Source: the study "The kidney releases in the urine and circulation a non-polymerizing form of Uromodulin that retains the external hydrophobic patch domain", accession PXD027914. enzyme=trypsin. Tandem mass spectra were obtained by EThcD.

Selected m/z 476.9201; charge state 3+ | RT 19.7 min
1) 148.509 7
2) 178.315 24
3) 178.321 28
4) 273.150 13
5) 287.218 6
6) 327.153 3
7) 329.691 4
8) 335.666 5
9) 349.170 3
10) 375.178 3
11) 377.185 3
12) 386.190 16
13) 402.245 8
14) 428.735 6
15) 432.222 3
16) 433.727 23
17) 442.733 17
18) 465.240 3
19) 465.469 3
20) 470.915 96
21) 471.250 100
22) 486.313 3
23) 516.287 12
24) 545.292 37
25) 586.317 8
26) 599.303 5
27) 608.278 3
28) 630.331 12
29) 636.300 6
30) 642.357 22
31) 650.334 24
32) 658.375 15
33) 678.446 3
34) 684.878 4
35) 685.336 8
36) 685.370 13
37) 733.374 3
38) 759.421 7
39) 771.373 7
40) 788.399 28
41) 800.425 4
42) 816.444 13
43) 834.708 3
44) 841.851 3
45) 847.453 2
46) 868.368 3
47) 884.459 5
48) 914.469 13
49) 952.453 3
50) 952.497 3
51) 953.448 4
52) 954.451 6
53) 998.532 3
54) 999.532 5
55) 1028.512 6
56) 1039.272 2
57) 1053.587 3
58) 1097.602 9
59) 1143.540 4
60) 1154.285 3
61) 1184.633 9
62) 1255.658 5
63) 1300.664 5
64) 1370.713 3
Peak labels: 349.170 y_3 | 545.292 y_5 | 273.150 y_5++ | 658.375 y_6 | 329.691 y_6++ | 759.421 y_7 | 816.444 y_8 | 432.222 z_4 | 642.357 z_6 | 800.425 z_8 | 914.469 z_9 | 1028.512 z_10 | 1143.540 z_11 | 335.666 b_6++ | 771.373 b_7 | 386.190 b_7++ | 884.459 b_8 | 442.733 b_8++ | 287.218 c_2 | 402.245 c_3 | 516.287 c_4 | 630.331 c_5 | 788.399 c_7 | 998.532 c_9 | 1097.602 c_10 | 1184.633 c_11 | 650.334 c_12++ | 327.153 b_6-NH3++ | 377.185 b_7-H2O++ | 433.727 b_8-H2O++ | 470.915 prec-H2O+++ | 471.250 prec-H2O+++ isotope
Proposed peptide: LRDNNGTLPVSDK
Match confidence: 0.99
Modified residues: none
Precursor error: +1.1 ppm
Matched intensity: 74%
Order not fixed by the main ion series: L1-R2